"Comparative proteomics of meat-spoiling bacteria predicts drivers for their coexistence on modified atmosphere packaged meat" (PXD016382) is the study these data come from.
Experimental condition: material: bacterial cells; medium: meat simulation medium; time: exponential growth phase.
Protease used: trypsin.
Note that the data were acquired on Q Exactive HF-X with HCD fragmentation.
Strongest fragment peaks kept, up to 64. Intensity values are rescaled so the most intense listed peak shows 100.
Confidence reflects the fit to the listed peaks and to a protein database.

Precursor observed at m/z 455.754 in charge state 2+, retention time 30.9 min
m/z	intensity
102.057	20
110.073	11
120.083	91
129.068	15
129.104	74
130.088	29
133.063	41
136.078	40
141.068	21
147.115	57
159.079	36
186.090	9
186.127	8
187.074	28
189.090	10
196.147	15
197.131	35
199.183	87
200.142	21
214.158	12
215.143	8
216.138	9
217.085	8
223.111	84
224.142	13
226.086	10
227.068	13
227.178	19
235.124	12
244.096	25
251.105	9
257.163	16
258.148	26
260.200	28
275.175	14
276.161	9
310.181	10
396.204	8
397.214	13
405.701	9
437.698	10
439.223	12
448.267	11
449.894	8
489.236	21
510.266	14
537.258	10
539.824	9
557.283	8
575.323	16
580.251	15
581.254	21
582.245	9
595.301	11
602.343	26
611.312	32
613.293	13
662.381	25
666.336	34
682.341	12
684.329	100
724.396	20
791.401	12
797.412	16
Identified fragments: y6 684.33 | a2 199.18 | y1-H2O 129.10 | y1 147.12 | Y immonium 136.08 | y1-NH3 130.09 | E immonium 102.06 | b2 227.18 | y7 797.41 | y3 397.21 | y5 613.29 | y2 310.18
Candidates, best first:
- LIASESYK (99%)
Chemical formula: C41H67N9O14 | Backbone bonds with an ion: 6 of 7 | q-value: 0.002 | Observed mass: 909.493 Da
Another precursor seems to contribute: GEITAYEK (2+, m/z 455.74): b2 187.07 | y2 276.16 | y3 439.22 | y4 510.27 | y5 611.31 | y6 724.40